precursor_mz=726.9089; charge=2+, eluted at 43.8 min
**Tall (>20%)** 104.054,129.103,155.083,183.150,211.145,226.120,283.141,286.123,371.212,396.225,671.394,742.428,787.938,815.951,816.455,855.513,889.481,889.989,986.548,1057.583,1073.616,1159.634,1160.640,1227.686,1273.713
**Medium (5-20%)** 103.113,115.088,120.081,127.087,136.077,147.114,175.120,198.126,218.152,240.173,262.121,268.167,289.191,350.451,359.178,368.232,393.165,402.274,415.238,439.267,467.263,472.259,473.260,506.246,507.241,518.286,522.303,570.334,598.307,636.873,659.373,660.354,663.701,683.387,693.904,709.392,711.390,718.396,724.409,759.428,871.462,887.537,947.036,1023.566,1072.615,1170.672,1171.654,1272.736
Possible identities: {"PQGLAMLATPANLR": 0.99}
PTMs: none | Molecular formula: C63H109N19O18S | Monoisotopic mass: 1451.7919 Da | Intensity explained: 39% | Bond coverage: 9 of 13 | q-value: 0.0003 | Protein match: Large ribosomal subunit protein bL9 (rplI, A0A4P6HLC9) | Precursor neutral mass: 1451.803 Da | Order taken from the database: P1-Q2, P10-L13
Ions assigned: 104.054: imm M; 175.120: y1; 198.126: a2; 226.120: b2; 283.141: b3; 368.232: a4; 396.225: b4; 439.267: a5; 467.263: b5; 570.334: y5; 598.307: b6; 671.394: y6; 711.390: b7; 718.396: parent-NH3++; 724.409: y7-H2O; 742.428: y7; 855.513: y8; 986.548: y9; 1057.583: y10; 1170.672: y11; 1227.686: y12

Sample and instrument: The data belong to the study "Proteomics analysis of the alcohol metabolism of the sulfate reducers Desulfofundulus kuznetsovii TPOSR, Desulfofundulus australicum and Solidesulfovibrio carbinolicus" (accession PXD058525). Conditions of this sample: material: cells; genotype: wild type; treatment: electron donor: ethanol; dose: 20 mM; medium: sulfate basal medium with cobalt and vitamin B12; time: mid-exponential phase. Protease: trypsin. Spectra were recorded on Orbitrap Exploris 480 using HCD fragmentation.